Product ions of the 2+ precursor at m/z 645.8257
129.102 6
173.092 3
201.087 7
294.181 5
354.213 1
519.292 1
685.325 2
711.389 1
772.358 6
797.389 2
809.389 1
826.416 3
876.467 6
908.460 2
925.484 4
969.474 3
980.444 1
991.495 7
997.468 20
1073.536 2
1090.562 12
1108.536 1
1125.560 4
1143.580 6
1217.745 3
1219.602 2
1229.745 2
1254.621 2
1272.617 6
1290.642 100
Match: AEVDNRSPQKF, 99%
Molecular formula: C55H87N17O19 | Precursor mass error: +0.3 ppm | Explained intensity: 82% | Bonds covered: 8 of 10 | Organism: Homo sapiens | Residues the ladder does not order: N5-R6, P8-Q9
Peak identities: 173.092 -> a2 | 201.087 -> b2 | 294.181 -> y2 | 354.213 -> int(PQK) | 519.292 -> y4 | 685.325 -> b6 | 772.358 -> b7 | 876.467 -> y7 | 969.474 -> a9 | 980.444 -> b9-NH3 | 991.495 -> y8 | 997.468 -> b9 | 1073.536 -> y9-NH3 | 1090.562 -> y9 | 1108.536 -> b10-NH3 | 1125.560 -> b10 | 1219.602 -> y10 | 1290.642 -> p

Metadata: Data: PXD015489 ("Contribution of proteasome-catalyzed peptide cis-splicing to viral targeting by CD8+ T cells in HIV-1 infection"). The biological source of the sample is Homo sapiens. Experimental condition: strain: C8166; material: T cell line cells; treatment: uninfected; extract: HLA class I-bound peptides (W6/32 immunoprecipitation). No enzymatic digestion preceded the measurement of these peptides. Spectrometer: Orbitrap Fusion Lumos.